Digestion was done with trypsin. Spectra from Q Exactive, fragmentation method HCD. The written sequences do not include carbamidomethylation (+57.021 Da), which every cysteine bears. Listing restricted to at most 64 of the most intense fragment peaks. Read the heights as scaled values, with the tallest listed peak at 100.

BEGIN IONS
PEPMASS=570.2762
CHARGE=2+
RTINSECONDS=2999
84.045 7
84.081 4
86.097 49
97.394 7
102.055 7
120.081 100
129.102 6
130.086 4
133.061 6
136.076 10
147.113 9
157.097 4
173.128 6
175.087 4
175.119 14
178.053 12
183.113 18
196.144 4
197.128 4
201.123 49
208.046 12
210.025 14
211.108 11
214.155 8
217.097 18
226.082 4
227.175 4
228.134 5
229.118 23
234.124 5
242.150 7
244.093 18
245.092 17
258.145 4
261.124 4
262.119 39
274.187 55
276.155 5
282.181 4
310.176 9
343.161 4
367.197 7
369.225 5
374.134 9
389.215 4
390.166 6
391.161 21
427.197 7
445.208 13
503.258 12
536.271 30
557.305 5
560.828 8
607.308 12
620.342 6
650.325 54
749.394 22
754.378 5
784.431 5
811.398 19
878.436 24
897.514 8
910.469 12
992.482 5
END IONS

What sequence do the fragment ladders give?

A neutral mass of 1138.538 Da follows from the precursor at m/z 570.2762 with charge 2+.

In the y series, reading runs from the C-terminus and begins at water plus a proton (19.018):
y1 175.119: +156.101 = R
y2 274.187: +99.068 = V
y3 389.215: +115.028 = D
y4 503.258: +114.043 = N
y5 650.325: +147.067 = F
y6 749.394: +99.069 = V
y7 878.436: +129.042 = E
y8 992.482: +114.046 = N
The last y ion falls 147.06 short of MH+, which corresponds to F

We read the b series from the N-terminus, starting from a proton (1.007):
b2 262.119: +261.112 = a gap, perhaps F + N
b3 391.161: +129.042 = E

The assignment is FNEVFNDVR, and calculation gives its mass as 1138.541 Da.

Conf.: 99%
Marked peaks:
mz,ion
84.05,immonium E-H2O
102.06,immonium E
120.08,immonium F
175.12,y1
201.12,int. EV-CO
211.11,int. EV-H2O
226.08,int. NE-H2O
229.12,int. EV
234.12,a2
244.09,int. NE
245.09,b2-NH3
262.12,b2
274.19,y2
343.16,int. NEV
374.13,b3-NH3
389.22,y3
391.16,b3
503.26,y4
650.33,y5
749.39,y6
878.44,y7
992.48,y8